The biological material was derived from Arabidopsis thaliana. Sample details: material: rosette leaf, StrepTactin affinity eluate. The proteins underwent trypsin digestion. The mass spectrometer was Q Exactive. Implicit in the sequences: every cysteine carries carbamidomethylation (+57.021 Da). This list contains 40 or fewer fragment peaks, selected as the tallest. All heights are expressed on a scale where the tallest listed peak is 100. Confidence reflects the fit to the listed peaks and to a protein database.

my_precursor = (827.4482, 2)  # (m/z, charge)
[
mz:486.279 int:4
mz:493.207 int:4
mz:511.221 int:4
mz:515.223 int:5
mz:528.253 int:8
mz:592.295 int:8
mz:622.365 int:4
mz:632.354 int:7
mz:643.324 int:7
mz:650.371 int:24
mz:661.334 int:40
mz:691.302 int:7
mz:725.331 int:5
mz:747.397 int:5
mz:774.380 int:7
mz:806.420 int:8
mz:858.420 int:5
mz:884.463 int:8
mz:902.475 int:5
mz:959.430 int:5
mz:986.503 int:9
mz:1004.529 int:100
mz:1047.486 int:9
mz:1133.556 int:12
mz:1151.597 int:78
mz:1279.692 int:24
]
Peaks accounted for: [(592.30, "y5"), (806.42, "y7 +TL"), (1004.53, "y9 +PT"), (1151.60, "y10 +F"), (1279.69, "y11 +K"), (650.37, "b5"), (632.35, "b5-H2O")]
Plausible peptides:
1) FNIKFPTTLTSEQK, probability 0.90
Modified residues: none; Chemical formula: C76H120N18O23; Calculated mass: 1652.8774 Da; Bonds covered: 5 of 13; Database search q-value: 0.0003; Order not shown by the fragments: F1-I3, P6-T7, T8-L9, T10-K14